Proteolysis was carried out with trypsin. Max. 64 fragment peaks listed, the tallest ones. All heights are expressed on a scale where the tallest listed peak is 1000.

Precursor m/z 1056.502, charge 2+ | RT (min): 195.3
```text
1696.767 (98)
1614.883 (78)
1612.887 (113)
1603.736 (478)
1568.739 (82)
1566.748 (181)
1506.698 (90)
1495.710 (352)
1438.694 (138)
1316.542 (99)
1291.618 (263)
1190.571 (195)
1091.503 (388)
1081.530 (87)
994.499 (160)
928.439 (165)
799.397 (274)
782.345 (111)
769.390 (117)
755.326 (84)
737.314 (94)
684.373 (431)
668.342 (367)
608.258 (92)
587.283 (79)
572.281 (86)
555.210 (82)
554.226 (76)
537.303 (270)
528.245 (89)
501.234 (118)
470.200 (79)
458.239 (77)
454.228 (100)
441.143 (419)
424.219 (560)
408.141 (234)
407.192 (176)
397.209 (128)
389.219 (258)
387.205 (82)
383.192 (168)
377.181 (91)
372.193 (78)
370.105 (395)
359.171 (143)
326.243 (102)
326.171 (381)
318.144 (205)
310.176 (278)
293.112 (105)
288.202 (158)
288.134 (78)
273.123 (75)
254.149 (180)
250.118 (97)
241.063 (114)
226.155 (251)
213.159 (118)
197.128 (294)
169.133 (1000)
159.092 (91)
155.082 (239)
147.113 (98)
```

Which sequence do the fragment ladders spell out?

The precursor's neutral mass is 2110.989 Da, given m/z 1056.502 and charge 2+.

Series: y; read from: C-terminus; start: water plus a proton (19.018):
y1 147.113: +128.095 = K
y2 310.176: +163.063 = Y
y3 424.219: +114.043 = N
y4 537.303: +113.084 = L/I
y5 684.373: +147.070 = F
y6 799.397: +115.024 = D
y7 928.439: +129.042 = E
y8 1091.503: +163.064 = Y
y9 1190.571: +99.068 = V
y10 1291.618: +101.047 = T
y11 1438.694: +147.076 = F
y12 1495.710: +57.016 = G
y13 1566.748: +71.038 = A
How far from the last y ion to MH+? 545.25 = an unresolved gap

From these steps alone: <gap 545.25>AGFTVYEDFLNYK. I and L are not distinguished.

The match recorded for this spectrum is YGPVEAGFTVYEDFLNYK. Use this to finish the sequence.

545.25 Da is YGPVE, whose residues add up to 545.249.
Its calculated mass is 2110.989 Da, and the precursor gives 2110.989.

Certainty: high, 99%
Peak annotations: y3 (424.22), y5 (684.37), y8 (1091.50), int. PVE (326.17), y12 (1495.71), y2 (310.18), y6 (799.40), y4 (537.30), y10 (1291.62), int. YED (408.14), b3 (318.14), y9 (1190.57), y13 (1566.75), int. GPV (254.15), y3-NH3 (407.19), int. GPVE (383.19), y7 (928.44), y11 (1438.69), int. PVEA (397.21), int. PVEAG (454.23), y1 (147.11), int. AGFT (377.18), b5-H2O (528.25), int. YEDF (555.21)